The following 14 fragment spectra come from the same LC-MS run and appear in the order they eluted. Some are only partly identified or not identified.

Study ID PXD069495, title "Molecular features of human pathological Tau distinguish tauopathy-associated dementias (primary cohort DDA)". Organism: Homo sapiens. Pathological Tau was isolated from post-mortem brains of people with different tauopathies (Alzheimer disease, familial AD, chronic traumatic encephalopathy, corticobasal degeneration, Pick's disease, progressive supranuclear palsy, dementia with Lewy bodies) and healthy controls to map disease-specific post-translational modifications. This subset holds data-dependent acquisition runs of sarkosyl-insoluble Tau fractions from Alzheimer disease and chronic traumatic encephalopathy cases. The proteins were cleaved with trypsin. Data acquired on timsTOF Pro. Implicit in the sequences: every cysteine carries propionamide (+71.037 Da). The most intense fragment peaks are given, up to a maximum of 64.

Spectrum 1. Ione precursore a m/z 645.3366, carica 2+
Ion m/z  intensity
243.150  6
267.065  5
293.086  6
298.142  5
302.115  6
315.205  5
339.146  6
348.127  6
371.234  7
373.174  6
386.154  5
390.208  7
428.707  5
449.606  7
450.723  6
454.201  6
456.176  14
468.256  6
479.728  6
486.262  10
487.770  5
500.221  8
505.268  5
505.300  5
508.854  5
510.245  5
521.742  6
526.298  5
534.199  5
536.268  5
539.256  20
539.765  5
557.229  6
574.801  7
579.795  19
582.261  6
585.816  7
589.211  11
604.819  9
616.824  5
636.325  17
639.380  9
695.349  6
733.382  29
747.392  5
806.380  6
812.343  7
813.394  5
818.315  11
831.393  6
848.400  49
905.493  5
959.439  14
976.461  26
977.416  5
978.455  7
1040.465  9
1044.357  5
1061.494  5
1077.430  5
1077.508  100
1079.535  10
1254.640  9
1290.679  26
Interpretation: LVTQDTENELK
Match confidence: good
Precursor mass error: +5.9 ppm; Bonds covered: 3 of 10
Matched peaks:
- 1077.508: y9
- 848.400: y7
- 976.461: y8
- 539.256: y9++
- 636.325: parent-H2O++
- 959.439: y8-NH3
- 486.262: y4-NH3
- 479.728: y8-H2O++

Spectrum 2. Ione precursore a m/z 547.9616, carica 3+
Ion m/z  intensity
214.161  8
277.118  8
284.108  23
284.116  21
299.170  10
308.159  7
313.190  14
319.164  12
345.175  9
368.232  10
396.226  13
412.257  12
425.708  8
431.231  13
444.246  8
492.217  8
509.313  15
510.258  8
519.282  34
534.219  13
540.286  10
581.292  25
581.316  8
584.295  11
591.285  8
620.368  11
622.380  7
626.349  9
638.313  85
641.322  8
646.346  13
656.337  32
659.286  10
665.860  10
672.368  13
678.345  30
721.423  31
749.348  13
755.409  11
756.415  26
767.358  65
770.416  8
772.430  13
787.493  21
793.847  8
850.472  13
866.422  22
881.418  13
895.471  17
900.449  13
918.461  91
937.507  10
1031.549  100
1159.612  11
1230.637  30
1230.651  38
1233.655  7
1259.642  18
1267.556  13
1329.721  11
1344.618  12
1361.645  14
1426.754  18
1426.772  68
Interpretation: SQPVAQIYVHGDSLK
Match confidence: firm
Precursor mass error: +6.5 ppm; Bonds covered: 9 of 14; Source protein: Long-chain-fatty-acid--CoA ligase 6 (ACSL6, Q9UKU0); Organism: Homo sapiens
Matched peaks:
- 1031.549: y9
- 918.461: y8
- 1426.772: y13
- 1230.651: y11
- 519.282: y5
- 656.337: y6
- 509.313: int(PVAQI)
- 313.190: int(AQI)
- 396.226: int(QPVA)
- 672.368: int(PVAQIY)
- 900.449: y8-H2O
- 412.257: int(VAQI)
- 1329.721: y12
- 755.409: y7
- 1159.612: y10
- 299.170: int(VAQ)
- 444.246: y4-H2O

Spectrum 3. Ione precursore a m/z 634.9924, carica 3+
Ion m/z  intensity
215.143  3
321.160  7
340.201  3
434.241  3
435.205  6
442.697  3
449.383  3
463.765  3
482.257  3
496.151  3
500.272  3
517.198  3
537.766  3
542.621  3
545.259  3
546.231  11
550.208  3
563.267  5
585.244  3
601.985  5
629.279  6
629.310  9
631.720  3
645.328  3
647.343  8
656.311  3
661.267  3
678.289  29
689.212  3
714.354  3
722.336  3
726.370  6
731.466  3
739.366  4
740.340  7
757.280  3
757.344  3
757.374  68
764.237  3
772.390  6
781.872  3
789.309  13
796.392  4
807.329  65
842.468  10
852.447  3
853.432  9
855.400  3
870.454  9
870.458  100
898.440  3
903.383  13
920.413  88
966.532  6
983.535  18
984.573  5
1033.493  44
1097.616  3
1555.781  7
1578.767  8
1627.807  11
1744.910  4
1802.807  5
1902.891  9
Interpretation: KLEEEQIILEDQNCK
Match confidence: firm
Precursor mass error: +7.8 ppm; Bonds covered: 10 of 14; Source protein: Myosin-9 (MYH9, P35579); Organism: Homo sapiens
Matched peaks:
- 870.458: b7
- 920.413: y7
- 757.374: b6
- 807.329: y6
- 1033.493: y8
- 678.289: y5
- 983.535: b8
- 903.383: y7-NH3
- 789.309: y6-H2O
- 546.231: y4-NH3
- 842.468: a7
- 629.310: b5
- 853.432: b7-NH3
- 740.340: b6-NH3
- 321.160: y2
- 726.370: b12-NH3++
- 966.532: b8-NH3
- 435.205: y3
- 563.267: y4
- 739.366: b6-H2O
- 661.267: y5-NH3
- 500.272: b4
- 482.257: b4-H2O
- 852.447: b7-H2O

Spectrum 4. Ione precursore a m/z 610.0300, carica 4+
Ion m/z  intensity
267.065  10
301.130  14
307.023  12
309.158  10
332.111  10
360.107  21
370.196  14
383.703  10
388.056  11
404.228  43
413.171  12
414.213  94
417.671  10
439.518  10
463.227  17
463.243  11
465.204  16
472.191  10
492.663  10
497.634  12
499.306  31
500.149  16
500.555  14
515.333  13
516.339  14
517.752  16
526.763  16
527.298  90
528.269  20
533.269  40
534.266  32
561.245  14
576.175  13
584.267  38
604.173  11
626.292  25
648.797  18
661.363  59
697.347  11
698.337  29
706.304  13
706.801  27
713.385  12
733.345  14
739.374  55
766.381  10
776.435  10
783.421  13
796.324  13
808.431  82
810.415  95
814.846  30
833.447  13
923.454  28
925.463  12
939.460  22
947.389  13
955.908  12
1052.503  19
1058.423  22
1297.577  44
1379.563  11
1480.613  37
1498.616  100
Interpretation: IYHLPDAESDEDEDFKEQTR
Match confidence: firm
Precursor mass error: +7.9 ppm; Bonds covered: 14 of 19; Source protein: Septin-2 (SEPTIN2, Q15019); Organism: Homo sapiens
Matched peaks:
- 1498.616: y12
- 810.415: b7
- 414.213: b3
- 527.298: b4
- 808.431: y6
- 661.363: y5
- 739.374: b6
- 404.228: y3
- 533.269: y4
- 584.267: y9++
- 1480.613: y12-H2O
- 499.306: a4
- 923.454: y7
- 939.460: b8
- 360.107: int(DED)
- 1052.503: y8
- 648.797: y10++
- 463.227: int(HLPD)
- 526.763: y8++
- 517.752: y8-H2O++
- 370.196: b6++
- 301.130: int(YH)
- 947.389: y16-NH3++
- 706.304: y11++
- 955.908: y16++
- 332.111: int(ESD)

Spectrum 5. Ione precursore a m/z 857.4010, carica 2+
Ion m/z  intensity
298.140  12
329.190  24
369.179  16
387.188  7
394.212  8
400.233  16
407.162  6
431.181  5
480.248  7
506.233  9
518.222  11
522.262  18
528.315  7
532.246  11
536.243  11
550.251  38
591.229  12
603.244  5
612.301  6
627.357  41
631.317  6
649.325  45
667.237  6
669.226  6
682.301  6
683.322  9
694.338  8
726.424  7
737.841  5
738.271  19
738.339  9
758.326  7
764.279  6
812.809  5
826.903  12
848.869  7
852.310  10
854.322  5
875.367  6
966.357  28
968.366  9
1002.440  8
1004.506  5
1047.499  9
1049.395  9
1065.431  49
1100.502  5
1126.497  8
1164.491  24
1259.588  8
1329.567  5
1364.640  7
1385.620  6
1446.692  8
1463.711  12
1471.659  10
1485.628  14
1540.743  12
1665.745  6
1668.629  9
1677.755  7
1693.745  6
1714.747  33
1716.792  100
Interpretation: SYVSSGEM[Oxidation]MVGGLAPGR
Match confidence: tentative
Other contenders: SYVSSGEMM[Oxidation]VGGLAPGR - speculative
Source protein: Glial fibrillary acidic protein (GFAP, P14136); Organism: Homo sapiens
Matched peaks for the leading candidate:
- 627.357: y7
- 329.190: y3
- 400.233: y4
- 1463.711: y15
- 506.233: b5-H2O
- 1259.588: y13-H2O
- 1446.692: y15-NH3
- 1364.640: y14
- 726.424: y8
- 1385.620: b14
- 1004.506: y10
Further peaks fit a co-eluting peptide: DLSAYVVNNADDM[Oxidation]DR (2+), giving b4 387.188, b5 550.251, b6 649.325, y5 667.237, y9 1065.431, y13 1485.628

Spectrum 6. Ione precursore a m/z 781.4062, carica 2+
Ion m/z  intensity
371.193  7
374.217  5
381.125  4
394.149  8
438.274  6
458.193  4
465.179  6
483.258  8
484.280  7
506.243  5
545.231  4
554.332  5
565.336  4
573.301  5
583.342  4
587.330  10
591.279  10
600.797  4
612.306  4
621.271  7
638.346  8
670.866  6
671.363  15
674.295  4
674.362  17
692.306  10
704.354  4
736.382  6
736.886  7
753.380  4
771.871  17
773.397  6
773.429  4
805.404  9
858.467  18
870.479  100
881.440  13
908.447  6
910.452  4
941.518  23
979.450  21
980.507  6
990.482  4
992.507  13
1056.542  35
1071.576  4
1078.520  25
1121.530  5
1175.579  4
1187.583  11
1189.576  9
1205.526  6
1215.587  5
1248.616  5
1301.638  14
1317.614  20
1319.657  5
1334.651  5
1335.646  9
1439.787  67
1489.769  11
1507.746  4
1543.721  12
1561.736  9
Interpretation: ELAGIVCTLNSENK
Match confidence: firm
Precursor mass error: +10.3 ppm; Bonds covered: 9 of 13; Source protein: THUMP domain-containing protein 1 (THUMPD1, Q9NXG2); Organism: Homo sapiens
Matched peaks:
- 1078.520: y9
- 979.450: y8
- 1301.638: b12
- 591.279: y5
- 805.404: y7
- 371.193: b4
- 484.280: b5
- 1248.616: y11
- 1319.657: y12
- 583.342: b6
- 565.336: b6-H2O
- 704.354: y6

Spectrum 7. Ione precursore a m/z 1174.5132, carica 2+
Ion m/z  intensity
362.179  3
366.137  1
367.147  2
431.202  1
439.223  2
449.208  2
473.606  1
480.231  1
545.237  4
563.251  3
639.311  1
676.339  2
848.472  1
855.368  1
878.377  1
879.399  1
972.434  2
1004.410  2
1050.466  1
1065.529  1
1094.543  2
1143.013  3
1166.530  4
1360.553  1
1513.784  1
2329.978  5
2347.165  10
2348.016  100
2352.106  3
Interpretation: M[Oxidation]TLSNPSELDELM[Oxidation]SEEAYEK
Match confidence: good
Precursor mass error: +1.5 ppm; Bonds covered: 7 of 19; Source protein: Glycine cleavage system H protein, mitochondrial (GCSH, P23434); Organism: Homo sapiens
Matched peaks:
- 2348.016: parent
- 545.237: b5-H2O
- 563.251: b5
- 362.179: b3
- 449.208: b4
- 439.223: y3
- 972.434: b9-NH3
- 431.202: b4-H2O
- 639.311: y5
- 1050.466: y18++
- 855.368: y7

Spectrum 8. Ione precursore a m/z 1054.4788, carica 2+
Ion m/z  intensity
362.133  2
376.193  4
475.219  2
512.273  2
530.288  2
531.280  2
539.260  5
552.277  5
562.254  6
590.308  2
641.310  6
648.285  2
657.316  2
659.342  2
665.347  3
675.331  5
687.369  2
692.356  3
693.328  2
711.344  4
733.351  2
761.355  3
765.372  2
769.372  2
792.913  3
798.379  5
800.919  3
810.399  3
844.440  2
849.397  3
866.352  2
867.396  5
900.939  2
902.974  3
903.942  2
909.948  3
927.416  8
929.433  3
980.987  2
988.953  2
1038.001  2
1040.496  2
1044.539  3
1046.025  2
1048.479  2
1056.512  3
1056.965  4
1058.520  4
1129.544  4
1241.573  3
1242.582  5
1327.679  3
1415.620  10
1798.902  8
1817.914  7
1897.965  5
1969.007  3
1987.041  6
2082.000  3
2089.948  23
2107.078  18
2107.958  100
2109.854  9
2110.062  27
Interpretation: YSESLLCSNLESATYSNR
Match confidence: firm
Precursor mass error: -4.6 ppm; Bonds covered: 9 of 17; Source protein: Mitochondrial import receptor subunit TOM34 (TOMM34, Q15785); Organism: Homo sapiens
Matched peaks:
- 2107.958: parent
- 1415.620: y12
- 927.416: y8
- 562.254: b5-H2O
- 539.260: y4
- 675.331: b6-H2O
- 1242.582: y11 M+1
- 867.396: b7
- 798.379: y7
- 711.344: y6
- 376.193: y3
- 1241.573: y11
- 929.433: y16++
- 849.397: b7-H2O
- 362.133: b3-H2O
- 1040.496: y9
- 693.328: y6-H2O

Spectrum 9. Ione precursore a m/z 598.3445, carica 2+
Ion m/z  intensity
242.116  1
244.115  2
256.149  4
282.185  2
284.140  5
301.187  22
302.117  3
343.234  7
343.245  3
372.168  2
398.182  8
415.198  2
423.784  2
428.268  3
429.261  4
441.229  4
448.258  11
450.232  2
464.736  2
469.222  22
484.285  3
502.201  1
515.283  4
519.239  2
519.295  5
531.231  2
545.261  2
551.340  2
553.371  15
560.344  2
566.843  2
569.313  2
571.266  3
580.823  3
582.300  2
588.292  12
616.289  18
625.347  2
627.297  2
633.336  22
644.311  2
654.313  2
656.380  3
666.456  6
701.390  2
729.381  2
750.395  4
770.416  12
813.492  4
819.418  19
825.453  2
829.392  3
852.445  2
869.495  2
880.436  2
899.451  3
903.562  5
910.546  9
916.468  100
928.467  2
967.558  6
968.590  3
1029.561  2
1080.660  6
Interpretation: DLGPM[Oxidation]IPLPVK
Match confidence: good
Precursor mass error: +5.2 ppm; Bonds covered: 7 of 10; Source protein: Microtubule-associated protein 6 (MAP6, Q96JE9); Organism: Homo sapiens
Matched peaks:
- 553.371: y5
- 910.546: y8
- 343.234: y3
- 1080.660: y10
- 666.456: y6
- 967.558: y9
- 903.562: y9-CH4SO
- 813.492: y7
- 484.285: y9++

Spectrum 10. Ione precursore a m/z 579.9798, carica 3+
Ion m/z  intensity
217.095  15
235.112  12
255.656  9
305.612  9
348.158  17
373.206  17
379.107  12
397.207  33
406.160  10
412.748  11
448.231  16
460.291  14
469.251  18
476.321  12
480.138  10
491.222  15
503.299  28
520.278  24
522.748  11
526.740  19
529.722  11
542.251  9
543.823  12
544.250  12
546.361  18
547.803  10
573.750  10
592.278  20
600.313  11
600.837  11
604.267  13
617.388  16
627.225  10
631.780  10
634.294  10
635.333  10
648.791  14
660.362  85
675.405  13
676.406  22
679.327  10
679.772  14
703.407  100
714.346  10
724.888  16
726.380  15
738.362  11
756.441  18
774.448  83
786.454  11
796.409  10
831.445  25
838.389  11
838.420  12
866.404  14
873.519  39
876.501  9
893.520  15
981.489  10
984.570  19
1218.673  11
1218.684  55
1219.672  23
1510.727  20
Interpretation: TGLFTPDLAFEATVKK
Match confidence: good
Precursor mass error: -10.0 ppm; Bonds covered: 5 of 15; Source protein: Isoform 2 of Dynamin-1 (DNM1, Q05193-2); Organism: Homo sapiens
Matched peaks:
- 660.362: y12++
- 520.278: b5
- 546.361: y5
- 724.888: y13-H2O++
- 893.520: y8
- 675.405: y6
- 600.837: y11-H2O++
- 1218.673: y11
- 714.346: b7-H2O

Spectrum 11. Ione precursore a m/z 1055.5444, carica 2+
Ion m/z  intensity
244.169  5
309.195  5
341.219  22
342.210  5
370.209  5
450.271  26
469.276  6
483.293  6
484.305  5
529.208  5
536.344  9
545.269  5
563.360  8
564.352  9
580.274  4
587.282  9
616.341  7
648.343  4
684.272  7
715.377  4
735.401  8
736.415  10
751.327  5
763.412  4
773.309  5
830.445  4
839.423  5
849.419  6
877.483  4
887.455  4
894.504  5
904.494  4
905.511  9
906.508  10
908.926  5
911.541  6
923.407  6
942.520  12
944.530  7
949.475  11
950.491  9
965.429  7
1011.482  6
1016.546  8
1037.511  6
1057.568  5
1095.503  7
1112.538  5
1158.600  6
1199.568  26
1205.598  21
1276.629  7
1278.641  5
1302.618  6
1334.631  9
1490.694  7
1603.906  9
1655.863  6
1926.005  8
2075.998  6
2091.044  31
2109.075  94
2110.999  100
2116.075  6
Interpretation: IALNAVDTISYGEFQFPPK
Match confidence: good
Precursor mass error: -1.9 ppm; Bonds covered: 8 of 18; Source protein: Tumor protein p63-regulated gene 1-like protein (TPRG1L, Q5T0D9); Organism: Homo sapiens
Matched peaks:
- 1199.568: y10
- 341.219: y3
- 949.475: y8
- 564.352: b6-H2O
- 1095.503: y9-NH3
- 616.341: y5
- 483.293: b5
- 1112.538: y9
- 894.504: b9-NH3
- 244.169: y2
- 763.412: y6

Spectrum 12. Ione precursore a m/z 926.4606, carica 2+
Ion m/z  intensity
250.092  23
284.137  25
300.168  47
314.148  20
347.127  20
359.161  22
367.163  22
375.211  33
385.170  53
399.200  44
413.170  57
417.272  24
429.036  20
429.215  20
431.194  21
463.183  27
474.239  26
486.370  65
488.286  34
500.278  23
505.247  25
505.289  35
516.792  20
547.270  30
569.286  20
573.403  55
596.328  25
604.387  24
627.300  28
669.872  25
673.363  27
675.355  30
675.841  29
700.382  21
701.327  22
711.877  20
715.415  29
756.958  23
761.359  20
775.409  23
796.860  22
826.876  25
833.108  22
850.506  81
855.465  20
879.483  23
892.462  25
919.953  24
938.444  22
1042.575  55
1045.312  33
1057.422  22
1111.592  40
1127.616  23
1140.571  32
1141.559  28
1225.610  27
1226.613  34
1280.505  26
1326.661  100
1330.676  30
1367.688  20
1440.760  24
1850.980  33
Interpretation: [Gln->pyro-Glu]-QDSVITDEMNYSLILK
Match confidence: good
Precursor mass error: +5.1 ppm; Bonds covered: 6 of 15; Source protein: Glutamate--cysteine ligase catalytic subunit (GCLC, P48506); Organism: Homo sapiens
Matched peaks:
- 1326.661: y11
- 850.506: y7
- 486.370: y4
- 413.170: b4
- 573.403: y5
- 1226.613: y10 M+1
- 627.300: b6
- 1225.610: y10

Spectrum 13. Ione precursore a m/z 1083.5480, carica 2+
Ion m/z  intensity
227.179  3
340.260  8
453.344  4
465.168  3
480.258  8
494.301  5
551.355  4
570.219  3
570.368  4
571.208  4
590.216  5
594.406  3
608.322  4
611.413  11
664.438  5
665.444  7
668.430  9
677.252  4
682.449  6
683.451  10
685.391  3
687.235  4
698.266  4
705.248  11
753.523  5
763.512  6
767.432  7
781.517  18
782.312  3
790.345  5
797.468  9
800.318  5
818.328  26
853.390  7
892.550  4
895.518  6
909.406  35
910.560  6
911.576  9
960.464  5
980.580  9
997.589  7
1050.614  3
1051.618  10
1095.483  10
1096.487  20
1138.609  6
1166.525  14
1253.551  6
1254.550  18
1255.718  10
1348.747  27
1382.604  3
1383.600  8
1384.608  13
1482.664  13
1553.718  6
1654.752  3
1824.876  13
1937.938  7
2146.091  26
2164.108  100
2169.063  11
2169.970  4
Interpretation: DDSSGGWLPLGGSGLSSVTVFK
Match confidence: tentative
Matched peaks:
- 1348.747: y14
- 818.328: b8
- 705.248: b7
- 767.432: y7
- 1138.609: y12
- 800.318: b8-H2O
- 494.301: y4
- 677.252: a7
- 687.235: b7-H2O

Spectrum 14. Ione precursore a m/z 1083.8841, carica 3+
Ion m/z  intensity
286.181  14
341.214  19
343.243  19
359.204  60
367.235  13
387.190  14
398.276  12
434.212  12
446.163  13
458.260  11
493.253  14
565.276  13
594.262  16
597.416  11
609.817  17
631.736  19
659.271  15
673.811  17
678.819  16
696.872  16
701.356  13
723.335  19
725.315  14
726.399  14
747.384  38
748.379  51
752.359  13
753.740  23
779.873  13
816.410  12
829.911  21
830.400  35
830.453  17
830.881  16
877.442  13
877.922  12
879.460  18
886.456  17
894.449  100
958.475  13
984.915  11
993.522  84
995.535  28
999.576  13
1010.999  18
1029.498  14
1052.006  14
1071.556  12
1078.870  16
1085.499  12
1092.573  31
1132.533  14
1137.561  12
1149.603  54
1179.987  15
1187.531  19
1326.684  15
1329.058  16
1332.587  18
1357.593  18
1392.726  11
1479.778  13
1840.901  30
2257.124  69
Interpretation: CELINGIEDESVALTLSLEGVVFPYQPSR
Match confidence: good
Precursor mass error: +0.9 ppm; Bonds covered: 7 of 28; Source protein: Hyaluronan and proteoglycan link protein 2 (HAPLN2, Q9GZV7); Organism: Homo sapiens
Matched peaks:
- 894.449: y7
- 993.522: y8
- 2257.124: b21
- 359.204: y3
- 1149.603: y10
- 747.384: y6
- 1092.573: y9
- 1840.901: b17-H2O
- 1187.531: b10
- 387.190: int(ESVA)